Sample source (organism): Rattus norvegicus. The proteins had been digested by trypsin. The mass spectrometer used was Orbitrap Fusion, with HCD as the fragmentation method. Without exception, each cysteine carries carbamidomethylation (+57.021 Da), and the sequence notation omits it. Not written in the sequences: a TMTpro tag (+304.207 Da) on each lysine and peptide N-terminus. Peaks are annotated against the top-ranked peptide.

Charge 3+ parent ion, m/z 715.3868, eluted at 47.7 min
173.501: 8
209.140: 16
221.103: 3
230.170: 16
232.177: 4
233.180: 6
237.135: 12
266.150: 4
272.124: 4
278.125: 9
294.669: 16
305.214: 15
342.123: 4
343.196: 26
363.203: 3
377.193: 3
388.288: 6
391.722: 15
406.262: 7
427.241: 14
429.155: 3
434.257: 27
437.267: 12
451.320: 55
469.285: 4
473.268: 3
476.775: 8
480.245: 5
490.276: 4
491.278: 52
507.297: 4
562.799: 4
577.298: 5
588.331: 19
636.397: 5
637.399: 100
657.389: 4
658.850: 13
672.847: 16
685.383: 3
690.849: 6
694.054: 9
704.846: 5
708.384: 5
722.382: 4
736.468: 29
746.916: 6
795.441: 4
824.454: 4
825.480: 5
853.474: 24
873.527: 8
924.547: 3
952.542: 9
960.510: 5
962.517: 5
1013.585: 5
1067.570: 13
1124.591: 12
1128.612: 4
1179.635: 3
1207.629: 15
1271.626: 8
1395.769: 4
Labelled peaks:
* 451.320 = y1
* 637.399 = y2
* 736.468 = y3
* 873.527 = y4
* 437.267 = y4 2+
* 434.257 = b1
* 491.278 = b2
* 588.331 = b3
* 685.383 = b4
* 853.474 = b6
* 952.542 = b7
* 1067.570 = b8
* 1124.591 = b9
* 1271.626 = b10
* 704.846 = b11 2+
* 1013.585 = y6-CH4SO
* 1128.612 = y7-CH4SO
* 1395.769 = y10-CH4SO
* 473.268 = b2-H2O
* 1207.629 = b10-CH4SO
* 406.262 = a1
* 657.389 = a4
* 825.480 = a6
* 924.547 = a7
* 694.054 = precursor-CH4SO 3+
* 209.140 = int HV-CO
* 237.135 = int HV
* 266.150 = int PPA
* 272.124 = int VDG
* 342.123 = int GM[Oxidation]H
* 363.203 = int PPPA
* 480.245 = int PPAVD
* 577.298 = int PPPAVD
* 305.214 = intact tag
First choice: EGPPPAVDGM[Oxidation]HVWK
Estimated probability: 99%
Lower-ranked matches: none close
Cleavages seen: 12 of 13; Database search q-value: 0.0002; Protein match: Prenylcysteine oxidase 1 (Pcyox1, Q99ML5); Residues: 392-405; Neutral mass: 2143.139 Da; Order not shown by the fragments: P5-A6